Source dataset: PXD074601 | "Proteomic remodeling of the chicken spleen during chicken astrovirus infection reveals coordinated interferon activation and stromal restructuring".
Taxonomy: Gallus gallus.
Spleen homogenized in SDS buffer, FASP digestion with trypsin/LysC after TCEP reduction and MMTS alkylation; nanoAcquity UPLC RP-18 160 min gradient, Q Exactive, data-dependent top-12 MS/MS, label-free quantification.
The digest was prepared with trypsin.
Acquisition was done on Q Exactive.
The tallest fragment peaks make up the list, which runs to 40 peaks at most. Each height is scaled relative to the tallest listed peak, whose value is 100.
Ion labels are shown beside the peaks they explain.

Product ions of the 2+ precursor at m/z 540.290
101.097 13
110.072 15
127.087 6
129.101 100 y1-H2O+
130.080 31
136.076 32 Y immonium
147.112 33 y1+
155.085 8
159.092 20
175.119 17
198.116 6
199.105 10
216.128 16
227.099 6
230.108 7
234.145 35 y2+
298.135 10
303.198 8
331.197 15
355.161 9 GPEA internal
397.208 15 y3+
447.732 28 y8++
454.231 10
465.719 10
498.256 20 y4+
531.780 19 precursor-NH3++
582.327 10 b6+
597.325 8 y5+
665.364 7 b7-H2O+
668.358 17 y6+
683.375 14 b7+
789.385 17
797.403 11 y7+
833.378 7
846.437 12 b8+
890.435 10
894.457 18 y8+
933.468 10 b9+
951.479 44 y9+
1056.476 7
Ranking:
* KGPEAVTYSK | 99%
PTMs: none
Calculated monoisotopic mass: 1078.5659 Da
Share of listed intensity explained: 64%
Backbone bonds with an ion: 9 of 9
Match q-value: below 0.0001
From protein: Delta(3,5)-Delta(2,4)-dienoyl-CoA isomerase, mitochondrial (ECH1, A0A8V0Y2T0)
Position in protein: 447-456
Species: Gallus gallus
Measured neutral mass: 1078.565 Da
Residues whose order the peaks leave open: none